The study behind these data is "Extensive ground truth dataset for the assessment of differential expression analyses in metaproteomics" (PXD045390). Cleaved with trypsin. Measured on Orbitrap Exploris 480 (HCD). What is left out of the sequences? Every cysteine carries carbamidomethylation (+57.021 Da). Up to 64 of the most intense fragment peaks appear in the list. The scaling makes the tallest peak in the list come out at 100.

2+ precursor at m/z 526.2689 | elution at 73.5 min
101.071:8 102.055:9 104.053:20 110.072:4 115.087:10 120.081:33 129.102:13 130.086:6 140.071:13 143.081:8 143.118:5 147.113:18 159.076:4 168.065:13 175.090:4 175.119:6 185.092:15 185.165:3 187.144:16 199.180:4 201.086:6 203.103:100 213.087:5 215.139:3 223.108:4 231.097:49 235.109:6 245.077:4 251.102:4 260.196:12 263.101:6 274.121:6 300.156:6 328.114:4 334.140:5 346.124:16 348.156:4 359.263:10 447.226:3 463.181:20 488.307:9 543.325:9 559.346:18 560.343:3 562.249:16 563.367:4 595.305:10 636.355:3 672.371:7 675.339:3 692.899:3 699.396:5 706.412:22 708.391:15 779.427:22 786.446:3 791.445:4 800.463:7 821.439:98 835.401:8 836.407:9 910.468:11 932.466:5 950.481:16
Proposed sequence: TEDFAEVIK
Probability correct: 99%
PTMs: none | Explained intensity: 63% | Cleavages seen: 8 of 8 | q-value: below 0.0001 | Precursor neutral mass: 1050.523 Da | Order not shown by the fragments: none
Identified fragments:
101.071 8 ?
102.055 9 E immonium
104.053 20 ?
110.072 4 ?
115.087 10 ?
120.081 33 F immonium
129.102 13 y1-H2O
130.086 6 y1-NH3
140.071 13 ?
143.081 8 ?
143.118 5 ?
147.113 18 y1
159.076 4 ?
168.065 13 ?
175.090 4 ?
175.119 6 ?
185.092 15 ?
185.165 3 ?
187.144 16 ?
199.180 4 ?
201.086 6 int(AE)
203.103 100 a2
213.087 5 b2-H2O
215.139 3 ?
223.108 4 ?
231.097 49 b2
235.109 6 int(DF-CO)
245.077 4 int(ED)
251.102 4 ?
260.196 12 y2
263.101 6 int(DF)
274.121 6 ?
300.156 6 int(AEV)
328.114 4 b3-H2O
334.140 5 int(DFA)
346.124 16 b3
348.156 4 int(FAE)
359.263 10 y3
447.226 3 int(FAEV)
463.181 20 int(EDFA)
488.307 9 y4
543.325 9 ?
559.346 18 y5
560.343 3 ?
562.249 16 ?
563.367 4 ?
595.305 10 ?
636.355 3 ?
672.371 7 ?
675.339 3 ?
692.899 3 ?
699.396 5 ?
706.412 22 y6
708.391 15 ?
779.427 22 ?
786.446 3 ?
791.445 4 ?
800.463 7 ?
821.439 98 y7
835.401 8 ?
836.407 9 ?
910.468 11 ?
932.466 5 y8-H2O
950.481 16 y8
Likely co-fragmented peptide: AAMALAETFK (2+), giving b2 143.08, b3 274.12, y5 595.31, y6 708.39, y7 779.43, y8 910.47